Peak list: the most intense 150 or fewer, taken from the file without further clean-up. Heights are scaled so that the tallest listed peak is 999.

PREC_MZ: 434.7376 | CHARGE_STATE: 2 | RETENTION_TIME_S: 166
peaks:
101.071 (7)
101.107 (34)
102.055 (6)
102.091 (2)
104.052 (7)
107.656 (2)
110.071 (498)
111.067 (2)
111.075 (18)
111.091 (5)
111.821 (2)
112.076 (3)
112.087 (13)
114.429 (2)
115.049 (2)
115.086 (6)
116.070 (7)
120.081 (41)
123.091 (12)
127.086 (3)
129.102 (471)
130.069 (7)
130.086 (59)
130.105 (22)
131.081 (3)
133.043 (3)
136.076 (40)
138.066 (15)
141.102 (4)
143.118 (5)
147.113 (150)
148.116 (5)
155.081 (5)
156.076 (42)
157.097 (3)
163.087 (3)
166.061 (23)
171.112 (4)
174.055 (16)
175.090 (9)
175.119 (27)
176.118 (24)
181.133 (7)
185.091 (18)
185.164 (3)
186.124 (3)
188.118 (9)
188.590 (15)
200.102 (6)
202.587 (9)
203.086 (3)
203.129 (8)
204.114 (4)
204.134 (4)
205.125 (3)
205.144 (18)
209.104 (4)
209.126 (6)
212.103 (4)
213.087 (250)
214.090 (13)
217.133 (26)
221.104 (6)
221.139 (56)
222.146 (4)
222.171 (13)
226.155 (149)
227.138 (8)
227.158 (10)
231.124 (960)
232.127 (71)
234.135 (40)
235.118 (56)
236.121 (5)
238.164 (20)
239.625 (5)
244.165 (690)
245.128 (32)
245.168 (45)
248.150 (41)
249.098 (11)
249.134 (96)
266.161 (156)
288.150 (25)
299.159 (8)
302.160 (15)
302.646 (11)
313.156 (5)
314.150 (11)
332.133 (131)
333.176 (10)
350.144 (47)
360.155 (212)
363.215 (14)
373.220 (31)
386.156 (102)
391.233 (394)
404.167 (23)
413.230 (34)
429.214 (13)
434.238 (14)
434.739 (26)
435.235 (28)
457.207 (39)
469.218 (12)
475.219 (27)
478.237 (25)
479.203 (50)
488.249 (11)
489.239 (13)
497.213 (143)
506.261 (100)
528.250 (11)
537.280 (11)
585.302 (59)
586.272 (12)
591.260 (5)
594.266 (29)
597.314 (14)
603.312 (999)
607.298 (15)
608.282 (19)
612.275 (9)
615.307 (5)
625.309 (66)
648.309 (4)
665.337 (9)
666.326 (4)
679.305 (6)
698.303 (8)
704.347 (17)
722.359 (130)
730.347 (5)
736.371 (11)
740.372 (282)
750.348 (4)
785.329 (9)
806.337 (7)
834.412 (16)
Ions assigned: 603.312: y5+ | 244.165: y2+ | 110.071: imm. H | 129.102: y1-H2O+ | 391.233: y3+ | 740.372: y6+ | 213.087: internal PD | 360.155: internal PDF | 266.161: b2+ | 147.113: y1+ | 226.155: y2-H2O+ | 497.213: internal HPDF | 722.359: b6+ | 506.261: y4+ | 249.134: b2-NH3+ | 625.309: b5+ | 130.086: y1-NH3+ | 585.302: y5-H2O+ | 235.118: internal HP | 350.144: internal HPD | 245.168: y2+ isotope | 120.081: imm. F | 248.150: b2-H2O+ | 457.207: internal PDFP | 101.107: a1+ | 245.128: internal FP | 373.220: y3-H2O+ | 217.133: internal FP-CO | 434.739: prec++ | 478.237: b4+ | 130.105: y1-H2O+ isotope | 238.164: a2+ | 608.282: b5-NH3+ | 111.075: imm. H isotope | 185.091: internal PD-CO | 704.347: b6-H2O+ | 302.160: y5++ | 607.298: b5-H2O+ | 363.215: b3+ | 597.314: a5+ | 489.239: y4-NH3+ | 214.090: internal PD isotope | 488.249: y4-H2O+ | 227.158: y2-H2O+ isotope | 227.138: y2-NH3+ | 148.116: y1+ isotope | 236.121: internal HP isotope | 313.156: b5++ | 239.625: b4++
Putative IDs: {"KHPDFPK": "99%"}
PTMs: none
Theoretical neutral mass: 867.4603 Da
Intensity explained: 71%
Bonds covered: 6 of 6
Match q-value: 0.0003
Residues the ladder does not order: none

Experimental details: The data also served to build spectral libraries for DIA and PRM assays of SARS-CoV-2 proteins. Cleavage enzyme: trypsin. Instrument = Orbitrap Fusion Lumos.